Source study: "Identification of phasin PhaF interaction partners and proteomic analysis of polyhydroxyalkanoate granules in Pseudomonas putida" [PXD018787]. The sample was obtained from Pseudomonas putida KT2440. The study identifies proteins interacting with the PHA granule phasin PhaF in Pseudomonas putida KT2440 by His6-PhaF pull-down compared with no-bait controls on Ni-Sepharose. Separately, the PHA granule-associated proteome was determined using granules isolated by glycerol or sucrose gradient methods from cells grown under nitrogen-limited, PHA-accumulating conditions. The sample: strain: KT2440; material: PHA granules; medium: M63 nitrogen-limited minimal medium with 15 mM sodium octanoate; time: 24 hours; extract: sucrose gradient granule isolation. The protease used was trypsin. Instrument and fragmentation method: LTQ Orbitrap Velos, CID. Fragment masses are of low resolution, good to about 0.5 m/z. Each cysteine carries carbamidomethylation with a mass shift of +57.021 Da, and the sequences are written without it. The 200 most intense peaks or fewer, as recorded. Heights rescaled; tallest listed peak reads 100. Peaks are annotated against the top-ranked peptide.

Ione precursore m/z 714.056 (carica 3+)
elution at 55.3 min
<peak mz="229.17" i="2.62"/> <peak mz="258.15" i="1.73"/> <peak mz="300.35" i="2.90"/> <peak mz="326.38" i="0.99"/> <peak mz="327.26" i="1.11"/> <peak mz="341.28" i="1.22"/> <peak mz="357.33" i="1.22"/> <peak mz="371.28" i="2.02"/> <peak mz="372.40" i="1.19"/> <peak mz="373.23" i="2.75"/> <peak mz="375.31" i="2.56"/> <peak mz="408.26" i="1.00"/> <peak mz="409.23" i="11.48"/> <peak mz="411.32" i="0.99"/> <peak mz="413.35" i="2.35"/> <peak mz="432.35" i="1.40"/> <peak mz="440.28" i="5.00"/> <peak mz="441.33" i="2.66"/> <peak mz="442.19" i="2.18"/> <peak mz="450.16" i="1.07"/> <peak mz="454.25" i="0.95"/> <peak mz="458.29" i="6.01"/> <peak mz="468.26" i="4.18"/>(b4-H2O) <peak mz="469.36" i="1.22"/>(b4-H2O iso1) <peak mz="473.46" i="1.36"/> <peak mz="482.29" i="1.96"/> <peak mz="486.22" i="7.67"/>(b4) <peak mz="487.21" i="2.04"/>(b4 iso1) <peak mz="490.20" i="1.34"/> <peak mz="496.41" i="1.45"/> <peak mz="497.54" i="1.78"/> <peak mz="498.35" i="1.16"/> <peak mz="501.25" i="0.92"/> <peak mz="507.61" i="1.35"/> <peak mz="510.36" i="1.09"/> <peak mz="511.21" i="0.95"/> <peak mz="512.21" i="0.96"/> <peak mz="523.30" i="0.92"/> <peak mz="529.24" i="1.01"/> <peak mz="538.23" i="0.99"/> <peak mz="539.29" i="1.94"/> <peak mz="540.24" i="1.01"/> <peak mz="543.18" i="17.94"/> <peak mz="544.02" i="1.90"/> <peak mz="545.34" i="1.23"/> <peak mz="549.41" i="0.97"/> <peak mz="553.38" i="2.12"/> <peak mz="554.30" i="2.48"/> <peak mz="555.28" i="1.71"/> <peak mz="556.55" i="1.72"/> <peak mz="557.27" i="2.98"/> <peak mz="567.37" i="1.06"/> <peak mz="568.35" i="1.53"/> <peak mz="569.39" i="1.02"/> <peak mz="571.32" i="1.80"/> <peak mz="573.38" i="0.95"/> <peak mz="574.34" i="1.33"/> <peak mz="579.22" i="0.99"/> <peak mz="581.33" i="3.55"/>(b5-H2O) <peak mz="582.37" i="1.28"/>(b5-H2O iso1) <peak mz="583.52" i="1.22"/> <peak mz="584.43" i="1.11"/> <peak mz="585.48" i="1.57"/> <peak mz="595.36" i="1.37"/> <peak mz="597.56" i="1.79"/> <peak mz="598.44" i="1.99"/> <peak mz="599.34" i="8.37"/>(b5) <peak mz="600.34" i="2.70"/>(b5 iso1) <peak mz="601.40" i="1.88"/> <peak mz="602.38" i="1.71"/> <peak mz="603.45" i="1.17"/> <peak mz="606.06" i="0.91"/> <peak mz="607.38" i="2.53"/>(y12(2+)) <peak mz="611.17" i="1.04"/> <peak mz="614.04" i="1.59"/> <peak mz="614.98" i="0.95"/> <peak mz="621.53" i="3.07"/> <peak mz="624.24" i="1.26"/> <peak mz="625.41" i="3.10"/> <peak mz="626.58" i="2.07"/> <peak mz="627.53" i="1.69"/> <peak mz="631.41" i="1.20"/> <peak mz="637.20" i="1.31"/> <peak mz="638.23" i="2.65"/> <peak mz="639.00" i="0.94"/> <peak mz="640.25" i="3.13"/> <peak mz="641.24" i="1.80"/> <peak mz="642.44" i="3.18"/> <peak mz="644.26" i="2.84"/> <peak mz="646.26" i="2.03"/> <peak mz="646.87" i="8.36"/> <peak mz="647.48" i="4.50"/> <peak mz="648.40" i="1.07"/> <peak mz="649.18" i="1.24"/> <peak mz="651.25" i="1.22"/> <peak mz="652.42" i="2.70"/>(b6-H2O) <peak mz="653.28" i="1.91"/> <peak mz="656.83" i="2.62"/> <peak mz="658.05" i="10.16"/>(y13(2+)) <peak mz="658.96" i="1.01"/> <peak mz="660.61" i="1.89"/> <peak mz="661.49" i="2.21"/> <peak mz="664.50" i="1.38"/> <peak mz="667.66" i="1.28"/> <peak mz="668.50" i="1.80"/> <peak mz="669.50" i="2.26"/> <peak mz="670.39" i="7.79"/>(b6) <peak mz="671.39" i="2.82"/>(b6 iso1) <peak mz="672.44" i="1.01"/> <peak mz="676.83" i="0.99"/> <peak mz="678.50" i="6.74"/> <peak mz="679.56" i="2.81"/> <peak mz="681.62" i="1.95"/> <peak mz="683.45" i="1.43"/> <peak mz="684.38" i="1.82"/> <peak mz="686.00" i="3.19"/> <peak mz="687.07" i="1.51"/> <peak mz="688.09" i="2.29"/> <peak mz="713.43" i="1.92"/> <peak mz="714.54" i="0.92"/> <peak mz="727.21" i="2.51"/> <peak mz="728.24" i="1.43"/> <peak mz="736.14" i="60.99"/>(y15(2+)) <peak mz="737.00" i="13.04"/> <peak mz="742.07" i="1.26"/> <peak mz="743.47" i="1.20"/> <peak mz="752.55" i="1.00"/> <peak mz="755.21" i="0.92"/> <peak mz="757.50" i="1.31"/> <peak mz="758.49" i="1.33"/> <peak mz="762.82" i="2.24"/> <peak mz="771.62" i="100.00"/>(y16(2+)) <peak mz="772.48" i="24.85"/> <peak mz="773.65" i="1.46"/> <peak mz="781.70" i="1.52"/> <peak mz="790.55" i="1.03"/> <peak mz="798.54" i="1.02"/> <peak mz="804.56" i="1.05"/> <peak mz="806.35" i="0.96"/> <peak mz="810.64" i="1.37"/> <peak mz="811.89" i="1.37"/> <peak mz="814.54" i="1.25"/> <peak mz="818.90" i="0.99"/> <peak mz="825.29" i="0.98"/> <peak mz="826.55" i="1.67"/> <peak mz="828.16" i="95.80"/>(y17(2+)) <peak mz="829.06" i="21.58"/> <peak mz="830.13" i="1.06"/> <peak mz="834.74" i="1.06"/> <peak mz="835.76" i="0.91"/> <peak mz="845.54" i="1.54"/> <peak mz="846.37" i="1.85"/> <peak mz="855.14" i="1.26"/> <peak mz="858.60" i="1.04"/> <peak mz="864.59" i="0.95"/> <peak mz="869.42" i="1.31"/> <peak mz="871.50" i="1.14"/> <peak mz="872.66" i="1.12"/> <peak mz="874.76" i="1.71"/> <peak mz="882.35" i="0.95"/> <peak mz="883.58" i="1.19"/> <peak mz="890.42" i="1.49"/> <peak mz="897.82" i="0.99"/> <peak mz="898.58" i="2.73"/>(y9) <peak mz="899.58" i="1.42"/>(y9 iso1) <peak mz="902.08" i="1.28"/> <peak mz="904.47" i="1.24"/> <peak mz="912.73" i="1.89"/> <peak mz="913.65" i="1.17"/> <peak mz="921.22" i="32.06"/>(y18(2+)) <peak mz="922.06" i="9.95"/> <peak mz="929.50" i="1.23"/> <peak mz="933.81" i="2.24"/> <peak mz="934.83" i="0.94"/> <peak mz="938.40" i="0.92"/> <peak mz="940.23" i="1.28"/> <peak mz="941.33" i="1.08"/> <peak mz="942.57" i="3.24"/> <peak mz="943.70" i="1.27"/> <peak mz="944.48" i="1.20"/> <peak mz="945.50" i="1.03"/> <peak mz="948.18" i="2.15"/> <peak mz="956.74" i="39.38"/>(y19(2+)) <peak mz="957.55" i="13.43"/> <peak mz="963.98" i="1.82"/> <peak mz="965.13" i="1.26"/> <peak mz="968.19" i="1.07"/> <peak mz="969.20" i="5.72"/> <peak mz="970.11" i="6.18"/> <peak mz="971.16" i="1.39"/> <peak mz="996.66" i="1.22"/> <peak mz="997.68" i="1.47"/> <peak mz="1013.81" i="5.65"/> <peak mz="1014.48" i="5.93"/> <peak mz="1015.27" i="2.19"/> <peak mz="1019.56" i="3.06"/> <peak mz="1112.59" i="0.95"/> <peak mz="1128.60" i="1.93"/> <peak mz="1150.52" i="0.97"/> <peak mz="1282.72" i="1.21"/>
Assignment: LDAWLAGVTTVDGKPGLEAVK (confidence 0.99)
Mods: none
Formula: C97H158N24O30
Monoisotopic mass: 2139.1576 Da
Cleavages seen: 8 of 20
Stretches of unproven order: L1-D2, G7-V8, T10-D12, G13-K21